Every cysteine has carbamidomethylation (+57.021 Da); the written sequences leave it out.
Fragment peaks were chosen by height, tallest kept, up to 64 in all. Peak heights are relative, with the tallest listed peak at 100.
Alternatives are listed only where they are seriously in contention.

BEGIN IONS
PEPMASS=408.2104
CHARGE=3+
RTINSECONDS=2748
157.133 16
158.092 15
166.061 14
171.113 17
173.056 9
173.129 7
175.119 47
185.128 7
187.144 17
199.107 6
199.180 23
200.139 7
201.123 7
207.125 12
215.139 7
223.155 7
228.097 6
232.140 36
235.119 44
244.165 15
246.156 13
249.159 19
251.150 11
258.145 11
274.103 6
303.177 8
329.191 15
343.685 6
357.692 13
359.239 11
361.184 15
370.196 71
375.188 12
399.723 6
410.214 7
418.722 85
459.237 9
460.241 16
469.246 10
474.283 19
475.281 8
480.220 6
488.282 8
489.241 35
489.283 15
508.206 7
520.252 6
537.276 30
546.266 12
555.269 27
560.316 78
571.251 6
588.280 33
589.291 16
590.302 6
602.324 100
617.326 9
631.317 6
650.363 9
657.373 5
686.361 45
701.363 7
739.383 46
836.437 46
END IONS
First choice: LGDTPHLQEGR - secure
PTMs: none | Chemical formula: C51H83N17O18 | Bond coverage: 10 of 10 | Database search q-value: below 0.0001
Interpreted peaks:
  158.092 y1-NH3
  171.113 b2
  173.056 int(GD)
  175.119 y1
  199.107 int(TP)
  207.125 int(PH-CO)
  223.155 int(HL-CO)
  232.140 y2
  235.119 int(PH)
  251.150 int(HL)
  258.145 a3
  274.103 int(GDT)
  361.184 y3
  370.196 y6++
  418.722 y7++
  460.241 y8-H2O++
  469.246 y8++
  489.241 y4
  546.266 y10-H2O++
  555.269 y10++
  602.324 y5
  739.383 y6
  836.437 y7

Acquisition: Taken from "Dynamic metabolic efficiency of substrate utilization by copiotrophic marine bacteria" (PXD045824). The study's record names Alteromonas macleodii and Ruegeria pomeroyi DSS-3. enzyme=trypsin. Spectrometer: Orbitrap Fusion.